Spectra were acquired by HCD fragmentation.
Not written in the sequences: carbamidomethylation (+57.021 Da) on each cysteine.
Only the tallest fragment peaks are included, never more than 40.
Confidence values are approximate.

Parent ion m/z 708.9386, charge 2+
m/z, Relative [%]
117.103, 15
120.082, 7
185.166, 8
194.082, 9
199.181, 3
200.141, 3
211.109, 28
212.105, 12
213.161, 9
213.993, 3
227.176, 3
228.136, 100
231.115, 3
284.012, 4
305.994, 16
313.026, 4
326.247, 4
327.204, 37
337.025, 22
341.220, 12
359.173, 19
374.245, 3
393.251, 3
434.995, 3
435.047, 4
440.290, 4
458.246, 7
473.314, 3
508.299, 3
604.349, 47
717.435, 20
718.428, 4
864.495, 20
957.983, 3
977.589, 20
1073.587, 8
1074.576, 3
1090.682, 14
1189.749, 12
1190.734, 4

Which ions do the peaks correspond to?
393.251 (y3 +FVK), 604.349 (y5 +PN), 717.435 (y6 +L), 864.495 (y7 +F), 977.589 (y8 +L), 1090.682 (y9 +I), 1189.749 (y10 +V), 228.136 (b2 +VQ), 327.204 (b3 +V), 440.290 (b4 +I), 211.109 (b2-NH3), 200.141 (a2), 185.166 (internal VI-CO), 199.181 (internal IL-CO), 212.105 (internal PN), 213.161 (internal VI), 227.176 (internal IL), 326.247 (internal VIL), 341.220 (internal QVI), 359.173 (internal PNF), 374.245 (internal ILF), 458.246 (internal PNFV), 473.314 (internal VILF), 120.082 (imm. F)

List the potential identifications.
* VQVILFLPNFVK [confident]

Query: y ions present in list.
y3, y5, y6, y7, y8, y9 and y10.

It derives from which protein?
Enhancer of mRNA-decapping protein 3 (EDC3, Q96F86), residues 362 to 373.